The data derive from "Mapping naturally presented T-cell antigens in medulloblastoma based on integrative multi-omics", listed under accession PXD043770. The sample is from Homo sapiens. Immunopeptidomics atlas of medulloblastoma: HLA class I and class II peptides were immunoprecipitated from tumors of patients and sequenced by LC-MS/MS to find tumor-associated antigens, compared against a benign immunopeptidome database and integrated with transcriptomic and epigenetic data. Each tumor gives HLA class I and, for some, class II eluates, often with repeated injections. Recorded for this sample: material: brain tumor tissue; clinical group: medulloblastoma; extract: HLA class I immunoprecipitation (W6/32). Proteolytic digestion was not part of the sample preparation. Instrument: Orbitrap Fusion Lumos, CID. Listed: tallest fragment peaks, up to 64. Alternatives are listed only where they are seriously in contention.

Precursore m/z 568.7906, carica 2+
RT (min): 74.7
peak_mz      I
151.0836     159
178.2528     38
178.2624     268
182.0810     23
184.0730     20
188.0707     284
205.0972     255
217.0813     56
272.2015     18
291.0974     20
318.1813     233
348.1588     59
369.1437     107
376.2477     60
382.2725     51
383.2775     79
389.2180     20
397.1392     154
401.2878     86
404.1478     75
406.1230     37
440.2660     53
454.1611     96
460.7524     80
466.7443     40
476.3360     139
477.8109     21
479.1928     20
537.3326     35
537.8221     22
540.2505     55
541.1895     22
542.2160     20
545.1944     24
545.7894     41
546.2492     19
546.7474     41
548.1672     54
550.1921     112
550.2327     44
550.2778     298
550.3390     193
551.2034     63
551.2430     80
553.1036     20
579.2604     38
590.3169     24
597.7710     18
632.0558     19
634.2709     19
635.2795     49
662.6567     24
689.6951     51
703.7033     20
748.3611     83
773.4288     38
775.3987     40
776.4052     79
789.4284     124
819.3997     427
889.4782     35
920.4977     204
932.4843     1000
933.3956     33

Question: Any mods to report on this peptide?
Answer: No, there is none to report.

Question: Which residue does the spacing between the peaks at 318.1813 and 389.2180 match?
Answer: gap=71.0367; residue=alanine (A); residue mass=71.0371

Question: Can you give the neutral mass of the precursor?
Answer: Evaluating 2 × (m/z − 1.00728) gives 1135.567 Da.

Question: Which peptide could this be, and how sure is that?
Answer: SEFDRLALW, probability 0.99

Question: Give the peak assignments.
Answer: 205.0972 y1, 217.0813 b2, 318.1813 y2, 389.2180 y3, 460.7524 y7 2+, 466.7443 b8 2+, 635.2795 b5, 748.3611 b6, 773.4288 y6, 819.3997 b7, 920.4977 y7, 932.4843 b8

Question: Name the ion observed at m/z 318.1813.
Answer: It is y2 at m/z 318.1813: the last 2 residues (LW), charge 1+.